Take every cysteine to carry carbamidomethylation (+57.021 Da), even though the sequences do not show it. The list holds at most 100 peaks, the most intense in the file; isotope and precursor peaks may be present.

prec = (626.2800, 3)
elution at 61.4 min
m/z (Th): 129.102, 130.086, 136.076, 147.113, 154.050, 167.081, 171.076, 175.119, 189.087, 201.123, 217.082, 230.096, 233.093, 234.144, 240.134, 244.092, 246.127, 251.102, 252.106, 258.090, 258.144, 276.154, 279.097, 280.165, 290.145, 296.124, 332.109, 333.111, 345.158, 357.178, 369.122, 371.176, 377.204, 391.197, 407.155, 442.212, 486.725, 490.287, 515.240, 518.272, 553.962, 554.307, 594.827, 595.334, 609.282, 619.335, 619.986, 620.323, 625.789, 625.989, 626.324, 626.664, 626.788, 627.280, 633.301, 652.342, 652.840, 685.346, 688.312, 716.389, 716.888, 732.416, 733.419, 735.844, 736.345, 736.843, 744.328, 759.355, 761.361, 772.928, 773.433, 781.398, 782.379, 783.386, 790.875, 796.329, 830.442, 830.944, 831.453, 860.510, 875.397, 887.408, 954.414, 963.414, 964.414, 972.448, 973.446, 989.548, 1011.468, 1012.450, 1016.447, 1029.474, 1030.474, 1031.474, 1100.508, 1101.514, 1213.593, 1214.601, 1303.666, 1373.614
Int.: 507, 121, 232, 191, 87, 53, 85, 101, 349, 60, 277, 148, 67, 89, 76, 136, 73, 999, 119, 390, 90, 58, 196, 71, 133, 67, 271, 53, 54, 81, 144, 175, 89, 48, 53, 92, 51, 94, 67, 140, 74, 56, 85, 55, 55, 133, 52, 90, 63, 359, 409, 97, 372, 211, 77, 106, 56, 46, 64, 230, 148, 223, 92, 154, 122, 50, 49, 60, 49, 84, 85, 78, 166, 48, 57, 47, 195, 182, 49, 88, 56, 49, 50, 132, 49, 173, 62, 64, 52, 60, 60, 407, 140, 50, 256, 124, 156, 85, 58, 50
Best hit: DYQPCLAGPNQDFHSK (99%)
Modified residues: only the fixed ones
Theoretical neutral mass: 1875.8210 Da
Precursor mass error: -1.5 ppm
Explained intensity: 40%
Bond coverage: 13 of 15
Protein: Tensin-1 (TNS1, Q9HBL0)
Location: 922-937
Neutral mass: 1875.818 Da
Assignments: y1 (147.11); y2 (234.14); y4 (518.27); y5 (633.30); y6 (761.36); y7 (875.40); y8 (972.45); y8^2 (486.73); y9 (1029.47); y9^2 (515.24); y10 (1100.51); y11 (1213.59); y12 (1373.61); y13^2 (735.84); b2 (279.10); b3 (407.16); y1-18 (129.10); y1-17 (130.09); y6-17 (744.33); y9-18 (1011.47); y9-17 (1012.45); a2 (251.10); int. CLA (345.16); int. PCL (371.18); int. PCLA (442.21); imm Y (136.08); a2+i (252.11); y13^2+i (736.35); y13^2+2i (736.84); y8+i (973.45); y9+i (1030.47); y9+2i (1031.47); y10+i (1101.51); y11+i (1214.60)

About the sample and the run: In terms of species, the sample is from Homo sapiens. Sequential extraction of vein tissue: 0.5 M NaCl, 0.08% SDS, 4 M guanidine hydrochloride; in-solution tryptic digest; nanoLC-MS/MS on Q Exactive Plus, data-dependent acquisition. Conditions of this sample: material: saphenous vein tissue; clinical group: normal saphenous vein; extract: 4 M guanidine hydrochloride extract. The peptide ions were fragmented by HCD.